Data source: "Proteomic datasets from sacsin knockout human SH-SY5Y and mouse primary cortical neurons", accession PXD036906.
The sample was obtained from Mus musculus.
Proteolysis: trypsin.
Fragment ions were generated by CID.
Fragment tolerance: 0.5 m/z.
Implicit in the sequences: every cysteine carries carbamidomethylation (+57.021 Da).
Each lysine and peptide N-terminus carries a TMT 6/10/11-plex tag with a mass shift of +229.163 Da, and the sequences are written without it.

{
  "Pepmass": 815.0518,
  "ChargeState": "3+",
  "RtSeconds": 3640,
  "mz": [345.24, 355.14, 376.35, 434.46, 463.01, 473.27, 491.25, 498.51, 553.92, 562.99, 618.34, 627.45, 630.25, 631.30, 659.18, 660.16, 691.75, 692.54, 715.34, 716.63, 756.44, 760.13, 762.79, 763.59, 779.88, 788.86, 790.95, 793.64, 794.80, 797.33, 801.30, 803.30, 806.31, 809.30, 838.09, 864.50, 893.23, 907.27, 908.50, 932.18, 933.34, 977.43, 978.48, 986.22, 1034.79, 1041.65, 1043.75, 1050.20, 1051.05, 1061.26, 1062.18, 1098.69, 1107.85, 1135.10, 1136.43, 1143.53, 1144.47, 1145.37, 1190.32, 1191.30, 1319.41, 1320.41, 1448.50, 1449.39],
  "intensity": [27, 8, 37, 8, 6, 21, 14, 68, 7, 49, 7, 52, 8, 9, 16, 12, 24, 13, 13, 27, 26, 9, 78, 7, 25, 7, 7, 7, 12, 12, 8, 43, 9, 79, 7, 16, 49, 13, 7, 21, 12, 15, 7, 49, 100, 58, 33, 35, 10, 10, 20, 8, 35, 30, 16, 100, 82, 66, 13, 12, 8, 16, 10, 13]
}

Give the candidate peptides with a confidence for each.
DQWGSEEEEEAGGYRDK - 99%

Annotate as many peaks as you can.
b1 at 345.24, y1 at 376.35, y5++ at 434.46, y6++ at 463.01, b2 at 473.27, y2 at 491.25, y7++ at 498.51, y8-H2O++ at 553.92, y8++ at 562.99, y9-H2O++ at 618.34, y9++ at 627.45, a3 at 631.30, b3 at 659.18, y10++ at 691.75, y11++ at 756.44, b12-H2O++ at 779.88, b12++ at 788.86, y4-NH3 at 793.64, b5 at 803.30, p-H2O+++ at 809.30, y13++ at 864.50, y14++ at 893.23, y15++ at 986.22, b16++ at 1034.79, y16++ at 1050.20, b9 at 1319.41, b10 at 1448.50

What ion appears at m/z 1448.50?
mz=1448.50; ion=b10; description=the first 10 residues (DQWGSEEEEE), charge 1+